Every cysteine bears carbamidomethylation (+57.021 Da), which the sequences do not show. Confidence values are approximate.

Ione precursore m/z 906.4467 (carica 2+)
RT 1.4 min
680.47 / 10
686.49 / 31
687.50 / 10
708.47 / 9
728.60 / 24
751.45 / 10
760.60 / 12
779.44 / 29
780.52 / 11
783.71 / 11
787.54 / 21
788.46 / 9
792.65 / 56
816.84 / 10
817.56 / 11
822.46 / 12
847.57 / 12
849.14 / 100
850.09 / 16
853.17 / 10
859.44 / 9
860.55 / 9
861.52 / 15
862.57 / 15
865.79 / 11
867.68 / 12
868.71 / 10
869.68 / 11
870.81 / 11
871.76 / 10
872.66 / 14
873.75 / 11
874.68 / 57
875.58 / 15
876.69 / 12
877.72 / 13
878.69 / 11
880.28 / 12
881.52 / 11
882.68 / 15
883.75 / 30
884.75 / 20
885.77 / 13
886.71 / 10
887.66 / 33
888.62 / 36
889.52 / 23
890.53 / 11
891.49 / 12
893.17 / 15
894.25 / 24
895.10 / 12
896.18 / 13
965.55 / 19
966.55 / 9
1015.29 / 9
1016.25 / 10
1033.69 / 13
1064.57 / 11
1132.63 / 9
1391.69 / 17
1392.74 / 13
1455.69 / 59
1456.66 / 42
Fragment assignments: 708.47: y6; 779.44: y7; 965.55: y9; 1064.57: y10; 1455.69: y13; 728.60: y13++; 792.65: y14++; 849.14: y15++; 847.57: b7; 1033.69: b9; 780.52: y7 M+1; 966.55: y9 M+1; 1456.66: y13 M+1
Candidate peptides:
* DIKPFM[Oxidation]VADALADFSR (confident)
PTMs: oxidation on M6; Molecular formula: C81H126N20O25S; Calculated mass: 1810.8924 Da; Explained intensity: 34%; Bond coverage: 7 of 15; Neutral mass: 1810.879 Da; Residues whose order the peaks leave open: P4-M6, A8-D9, L11-R16

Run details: The digest was prepared with trypsin. MS used: LTQ Orbitrap Velos. The fragment scans are low resolution (about ±0.5 m/z).